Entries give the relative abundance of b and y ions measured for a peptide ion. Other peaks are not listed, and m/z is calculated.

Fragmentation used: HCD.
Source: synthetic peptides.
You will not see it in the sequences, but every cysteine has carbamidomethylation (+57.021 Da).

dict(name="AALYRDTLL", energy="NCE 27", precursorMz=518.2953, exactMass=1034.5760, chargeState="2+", data={132.102: (43, "y1"), 143.081: (37, "b2"), 245.186: (15, "y2"), 256.166: (21, "b3"), 396.206: (21, "b7++"), 447.258: (25, "y7++"), 617.362: (17, "y5"), 690.357: (13, "b6"), 780.425: (95, "y6"), 791.405: (68, "b7"), 893.509: (100, "y7"), 904.489: (81, "b8"), 964.546: (11, "y8")})

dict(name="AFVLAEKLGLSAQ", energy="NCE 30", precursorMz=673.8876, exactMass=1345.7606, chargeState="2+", data={147.076: (56, "y1"), 218.114: (21, "y2"), 219.113: (100, "b2"), 305.146: (10, "y3"), 318.181: (66, "b3"), 418.230: (2, "y4"), 431.265: (12, "b4"), 475.251: (4, "y5"), 502.302: (6, "b5"), 588.335: (9, "y6"), 631.345: (6, "b6"), 716.430: (19, "y7"), 845.473: (26, "y8"), 872.524: (6, "b8"), 916.510: (54, "y9"), 929.545: (6, "b9"), 1029.594: (41, "y10"), 1042.630: (3, "b10"), 1128.662: (10, "y11"), 1129.662: (7, "b11"), 1200.699: (2, "b12")})

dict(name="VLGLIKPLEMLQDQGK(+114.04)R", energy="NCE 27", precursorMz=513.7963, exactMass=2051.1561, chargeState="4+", data={175.119: (10, "y1"), 213.160: (66, "b2"), 270.181: (12, "b3"), 301.672: (6, "y4++"), 359.186: (10, "y5++"), 383.265: (5, "b4"), 417.257: (11, "y2"), 423.215: (18, "y6++"), 474.278: (57, "y3"), 476.914: (4, "y11+++"), 479.757: (20, "y7++"), 519.612: (4, "y12+++"), 545.277: (9, "y8++"), 557.307: (7, "y13+++"), 595.001: (20, "y14+++"), 602.337: (39, "y4"), 609.798: (3, "y9++"), 614.008: (100, "y15+++"), 651.703: (28, "y16+++"), 714.867: (34, "y11++"), 717.364: (99, "y5"), 778.914: (15, "y12++"), 835.456: (11, "y13++"), 845.422: (72, "y6"), 920.509: (5, "y15++"), 958.506: (12, "y7"), 963.624: (6, "b9"), 1094.664: (4, "b10")})

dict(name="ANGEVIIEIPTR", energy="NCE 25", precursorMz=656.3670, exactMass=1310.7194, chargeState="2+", data={175.119: (2, "y1"), 186.087: (18, "b2"), 243.109: (9, "b3"), 372.151: (23, "b4"), 373.219: (53, "y3"), 470.795: (1, "y8++"), 471.220: (23, "b5"), 486.303: (32, "y4"), 584.304: (16, "b6"), 615.346: (58, "y5"), 697.388: (5, "b7"), 728.430: (92, "y6"), 826.430: (7, "b8"), 841.514: (100, "y7"), 939.515: (4, "b9"), 940.583: (45, "y8"), 1069.625: (6, "y9"), 1126.647: (17, "y10")})

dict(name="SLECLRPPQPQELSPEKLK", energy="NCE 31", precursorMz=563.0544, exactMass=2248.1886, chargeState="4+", data={147.113: (15, "y1"), 201.123: (85, "b2"), 260.197: (9, "y2"), 307.697: (29, "y5++"), 330.166: (12, "b3"), 351.213: (9, "y6++"), 388.292: (12, "y3"), 407.755: (3, "y7++"), 490.197: (3, "b4"), 517.334: (6, "y4"), 549.646: (6, "y14+++"), 584.832: (100, "y10++"), 587.340: (9, "y15+++"), 614.387: (76, "y5"), 640.684: (18, "y16+++"), 653.832: (9, "b11++"), 683.698: (21, "y17+++"), 697.388: (3, "y12++"), 701.419: (53, "y6"), 718.354: (12, "b12++"), 745.914: (21, "y13++"), 759.382: (15, "b6"), 814.503: (26, "y7"), 823.965: (12, "y14++"), 880.507: (18, "y15++"), 943.546: (26, "y8"), 960.522: (6, "y16++"), 1071.604: (6, "y9"), 1081.546: (12, "b9"), 1168.657: (32, "y10")})

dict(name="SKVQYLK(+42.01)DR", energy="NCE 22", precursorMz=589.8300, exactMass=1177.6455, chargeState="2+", data={175.119: (22, "y1"), 216.134: (77, "b2"), 290.146: (5, "y2"), 315.203: (36, "b3"), 443.261: (15, "b4"), 460.251: (16, "y3"), 482.267: (5, "y7++"), 546.314: (6, "y8++"), 573.336: (28, "y4"), 606.325: (16, "b5"), 719.409: (13, "b6"), 736.399: (55, "y5"), 864.457: (87, "y6"), 889.514: (5, "b7"), 963.526: (100, "y7"), 1004.541: (15, "b8")})

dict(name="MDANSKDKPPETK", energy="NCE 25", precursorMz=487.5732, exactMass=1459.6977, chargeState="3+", data={247.075: (12, "b2"), 248.160: (13, "y2"), 286.158: (7, "y5++"), 350.205: (3, "y6++"), 445.705: (3, "b8++"), 474.256: (4, "y4"), 515.282: (3, "y9++"), 571.309: (11, "y5"), 572.304: (10, "y10++"), 607.280: (15, "b11++"), 607.822: (39, "y11++"), 665.336: (100, "y12++"), 814.430: (2, "y7"), 890.404: (3, "b8")})

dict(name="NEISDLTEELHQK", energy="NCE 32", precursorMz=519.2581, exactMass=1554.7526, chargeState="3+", data={147.113: (19, "y1"), 244.093: (79, "b2"), 275.171: (26, "y2"), 327.682: (3, "y5++"), 357.177: (21, "b3"), 392.203: (5, "y6++"), 412.230: (48, "y3"), 442.727: (34, "y7++"), 444.209: (1, "b4"), 499.269: (41, "y8++"), 525.314: (28, "y4"), 556.783: (27, "y9++"), 559.236: (5, "b5"), 600.299: (100, "y10++"), 654.357: (35, "y5"), 656.841: (25, "y11++"), 672.320: (1, "b6"), 705.331: (1, "b12++"), 783.400: (47, "y6"), 884.447: (67, "y7"), 997.531: (14, "y8"), 1112.558: (11, "y9"), 1199.590: (14, "y10")})